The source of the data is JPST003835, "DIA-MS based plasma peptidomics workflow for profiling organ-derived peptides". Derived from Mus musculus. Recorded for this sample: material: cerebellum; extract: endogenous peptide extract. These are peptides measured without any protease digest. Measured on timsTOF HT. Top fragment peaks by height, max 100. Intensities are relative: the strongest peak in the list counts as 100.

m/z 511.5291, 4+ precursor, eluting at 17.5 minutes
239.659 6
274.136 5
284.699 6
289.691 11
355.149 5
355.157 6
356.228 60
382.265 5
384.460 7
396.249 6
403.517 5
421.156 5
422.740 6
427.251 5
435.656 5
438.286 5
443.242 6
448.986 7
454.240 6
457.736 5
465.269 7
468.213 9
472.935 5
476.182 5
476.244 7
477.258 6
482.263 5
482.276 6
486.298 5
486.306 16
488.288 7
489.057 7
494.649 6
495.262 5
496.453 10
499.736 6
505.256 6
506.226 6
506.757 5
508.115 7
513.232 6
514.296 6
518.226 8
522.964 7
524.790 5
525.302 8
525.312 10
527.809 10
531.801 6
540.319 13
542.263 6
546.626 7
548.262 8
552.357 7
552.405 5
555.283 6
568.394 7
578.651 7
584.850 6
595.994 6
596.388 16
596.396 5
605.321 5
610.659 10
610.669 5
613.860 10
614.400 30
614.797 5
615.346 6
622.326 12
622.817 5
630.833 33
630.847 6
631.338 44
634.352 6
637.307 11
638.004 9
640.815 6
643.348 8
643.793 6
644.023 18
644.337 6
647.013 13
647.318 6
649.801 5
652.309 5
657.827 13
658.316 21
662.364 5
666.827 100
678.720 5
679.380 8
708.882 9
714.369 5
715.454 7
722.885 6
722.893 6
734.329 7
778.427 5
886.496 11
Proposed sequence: NVRQTSMFPRDPKRLTP
Certainty: very strong, 99%
Lower-ranked matches: none in contention
Monoisotopic mass: 2042.0844 Da; Error: +1.4 ppm; Backbone bonds with an ion: 9 of 16; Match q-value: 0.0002; Protein: Aspartate--tRNA ligase, cytoplasmic (Dars1, Q922B2); Position in protein: 485-501
Annotation: 356.228 -> y6 2+, 482.263 -> y12 3+, 486.306 -> y4, 531.801 -> y9-NH3 2+, 540.319 -> y9 2+, 596.388 -> y5-H2O, 610.669 -> y15 3+, 613.860 -> y10 2+, 614.400 -> y5, 643.348 -> b16 3+, 657.827 -> b11-H2O 2+, 658.316 -> b11-NH3 2+, 666.827 -> b11 2+, 679.380 -> y11 2+, 714.369 -> y12-NH3 2+, 722.893 -> y12 2+